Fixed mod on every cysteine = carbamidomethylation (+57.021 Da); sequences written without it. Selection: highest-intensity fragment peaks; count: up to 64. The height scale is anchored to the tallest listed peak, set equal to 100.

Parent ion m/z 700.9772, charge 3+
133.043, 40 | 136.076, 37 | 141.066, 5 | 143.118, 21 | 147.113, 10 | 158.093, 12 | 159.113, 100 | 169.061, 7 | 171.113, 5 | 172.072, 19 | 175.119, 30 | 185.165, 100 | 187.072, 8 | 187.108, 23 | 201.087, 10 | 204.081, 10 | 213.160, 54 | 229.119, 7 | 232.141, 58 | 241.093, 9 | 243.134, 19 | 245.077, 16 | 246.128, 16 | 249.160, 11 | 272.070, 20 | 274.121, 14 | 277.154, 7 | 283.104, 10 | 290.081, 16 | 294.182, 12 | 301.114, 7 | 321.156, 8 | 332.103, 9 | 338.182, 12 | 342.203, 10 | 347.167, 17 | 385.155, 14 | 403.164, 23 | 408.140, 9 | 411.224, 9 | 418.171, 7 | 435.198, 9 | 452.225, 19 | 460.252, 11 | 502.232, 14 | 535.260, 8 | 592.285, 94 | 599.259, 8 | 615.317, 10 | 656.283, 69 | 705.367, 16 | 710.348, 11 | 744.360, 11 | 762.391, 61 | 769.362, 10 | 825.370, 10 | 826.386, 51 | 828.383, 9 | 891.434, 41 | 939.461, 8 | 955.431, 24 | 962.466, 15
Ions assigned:
185.165	a2
592.285	y5-CH4SO
656.283	y5
762.391	y7-CH4SO
213.160	b2
826.386	y7
891.434	y8-CH4SO
133.043	imm. C(cam)
136.076	imm. Y
175.119	y1
955.431	y8
403.164	ECL internal
452.225	y3
705.367	y6-CH4SO
962.466	y9-CH4SO
385.155	ECL-H2O internal
502.232	b4
338.182	y2
158.093	y1-NH3
744.360	b6
615.317	b5
283.104	EGN-H2O internal
342.203	b3
769.362	y6
332.103	GNC internal
435.198	y3-NH3
321.156	y2-NH3
599.259	y4
535.260	y4-CH4SO
301.114	EGN internal
Top hit: LVECLEGNCAEGLGM[Oxidation]NYR
Chance of being right: 99%
Mods: oxidation on M15
Elemental formula: C85H137N25O31S3
Calculated monoisotopic mass: 2099.9074 Da
Error: +1.1 ppm
Intensity explained: 62%
Bond coverage: 13 of 17
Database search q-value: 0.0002
Source protein: Prothrombin (F2, F7BFJ1)
Residues: 101-118
Taxon: Equus caballus

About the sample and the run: The sample analysed here came from Equus caballus. The sample: material: synovial fluid; health: osteochondrosis; extract: ProteoMiner low-abundance protein enrichment, on-bead tryptic digest. The protein sample was treated with trypsin for digestion. Measurements were performed with Q Exactive as the instrument.